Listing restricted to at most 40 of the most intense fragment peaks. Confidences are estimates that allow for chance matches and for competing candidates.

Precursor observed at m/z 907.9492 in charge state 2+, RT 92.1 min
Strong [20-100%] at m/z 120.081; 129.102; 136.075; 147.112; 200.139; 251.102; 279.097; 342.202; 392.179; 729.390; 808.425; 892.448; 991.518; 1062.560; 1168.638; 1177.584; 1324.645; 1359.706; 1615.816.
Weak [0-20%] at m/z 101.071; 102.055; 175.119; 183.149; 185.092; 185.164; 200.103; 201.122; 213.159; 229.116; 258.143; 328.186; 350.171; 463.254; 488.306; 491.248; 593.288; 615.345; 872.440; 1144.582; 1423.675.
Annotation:
Imm-E: 102.06
Imm-F: 120.08
Imm-Y: 136.08
y1: 175.12
LV-CO internal: 185.16
DL-CO internal: 201.12
LV internal: 213.16
DL internal: 229.12
a2: 251.10
b2: 279.10
DLV internal: 328.19
b3: 392.18
a4: 463.25
b4: 491.25
y5: 615.35
y6: 729.39
y7: 892.45
y8: 991.52
y9: 1062.56
y10: 1177.58
y11: 1324.65
Putative peptide: YDLVFDAVYNPLETR 0.99
Mods: none | Chemical formula: C84H123N19O26 | Monoisotopic mass: 1813.8887 Da | Precursor mass error: -2.7 ppm | Matched intensity: 60% | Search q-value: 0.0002 | Neutral mass: 1813.884 Da | Residues the ladder does not order: Y1-D2, P11-T14

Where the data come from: In terms of species, the sample is from Marchantia polymorpha. Enzyme used for proteolysis: trypsin. Fragmentation by HCD; spectra measured on Q Exactive Plus.